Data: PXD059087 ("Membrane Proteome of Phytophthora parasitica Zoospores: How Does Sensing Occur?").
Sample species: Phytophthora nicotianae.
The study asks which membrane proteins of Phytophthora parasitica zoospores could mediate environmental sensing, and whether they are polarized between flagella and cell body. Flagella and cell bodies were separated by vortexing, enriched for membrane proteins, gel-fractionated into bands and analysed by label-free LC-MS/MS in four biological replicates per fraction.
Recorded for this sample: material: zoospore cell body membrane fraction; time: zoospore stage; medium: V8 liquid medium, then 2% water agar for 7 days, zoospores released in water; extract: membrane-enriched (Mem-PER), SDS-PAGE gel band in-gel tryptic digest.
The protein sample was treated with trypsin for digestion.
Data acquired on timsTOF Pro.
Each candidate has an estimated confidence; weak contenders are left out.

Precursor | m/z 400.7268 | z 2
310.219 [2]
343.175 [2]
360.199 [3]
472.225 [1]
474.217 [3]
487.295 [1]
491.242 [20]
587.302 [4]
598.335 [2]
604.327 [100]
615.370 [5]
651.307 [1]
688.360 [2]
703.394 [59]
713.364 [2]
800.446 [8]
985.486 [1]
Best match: PVLMQGR (prob. 0.99)
Modified residues: none
Formula: C34H61N11O9S
Calculated monoisotopic mass: 799.4374 Da
Precursor mass error: +2.0 ppm
Precursor neutral mass: 799.439 Da
Residues the ladder does not order: Q5-R7
Interpreted peaks:
310.219 [2] = ?
343.175 [2] = y3-NH3
360.199 [3] = y3
472.225 [1] = ?
474.217 [3] = y4-NH3
487.295 [1] = ?
491.242 [20] = y4
587.302 [4] = y5-NH3
598.335 [2] = ?
604.327 [100] = y5
615.370 [5] = ?
651.307 [1] = ?
688.360 [2] = ?
703.394 [59] = y6
713.364 [2] = ?
800.446 [8] = parent
985.486 [1] = ?